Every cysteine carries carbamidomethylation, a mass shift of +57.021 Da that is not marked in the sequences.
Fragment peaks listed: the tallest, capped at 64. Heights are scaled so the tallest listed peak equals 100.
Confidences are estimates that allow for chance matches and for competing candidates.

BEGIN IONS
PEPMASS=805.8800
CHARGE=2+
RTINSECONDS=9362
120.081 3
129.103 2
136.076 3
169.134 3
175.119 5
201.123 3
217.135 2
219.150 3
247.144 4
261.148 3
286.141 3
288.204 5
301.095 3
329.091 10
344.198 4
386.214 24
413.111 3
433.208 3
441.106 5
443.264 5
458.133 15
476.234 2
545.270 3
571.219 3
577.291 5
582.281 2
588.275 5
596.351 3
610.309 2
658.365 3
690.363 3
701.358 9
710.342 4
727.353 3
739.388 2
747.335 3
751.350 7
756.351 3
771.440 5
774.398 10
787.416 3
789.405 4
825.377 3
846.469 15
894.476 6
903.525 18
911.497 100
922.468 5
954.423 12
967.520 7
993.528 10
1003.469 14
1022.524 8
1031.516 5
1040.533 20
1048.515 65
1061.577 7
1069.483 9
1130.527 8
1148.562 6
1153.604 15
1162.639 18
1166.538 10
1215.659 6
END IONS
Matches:
- CN[Ammonia-loss]AELEPLLSDPNR (70%)
Identified fragments:
- 175.119: y1
- 386.214: y3
- 588.275: y5
- 701.358: y6
- 911.497: y8
- 1040.533: y9
- 329.091: b3
- 458.133: b4
- 571.219: b5
- 894.476: y8-NH3
- 1022.524: y9-H2O
- 441.106: b4-NH3
- 301.095: a3
- 201.123: internal LS

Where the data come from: The study's record names Homo sapiens and Toxoplasma gondii RH. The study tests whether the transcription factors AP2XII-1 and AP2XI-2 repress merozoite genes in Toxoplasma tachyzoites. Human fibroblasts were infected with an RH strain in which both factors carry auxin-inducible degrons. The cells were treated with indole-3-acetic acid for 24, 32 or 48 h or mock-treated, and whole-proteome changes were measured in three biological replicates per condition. Infected human fibroblasts were lysed in cell lysis buffer. Proteins were stacked on a NuPAGE gel and digested in-gel with trypsin. NanoLC-MS/MS used a 200 cm µPAC column, a 360-min gradient and a Q Exactive HF. Digested with trypsin. For these measurements the instrument was Q Exactive HF.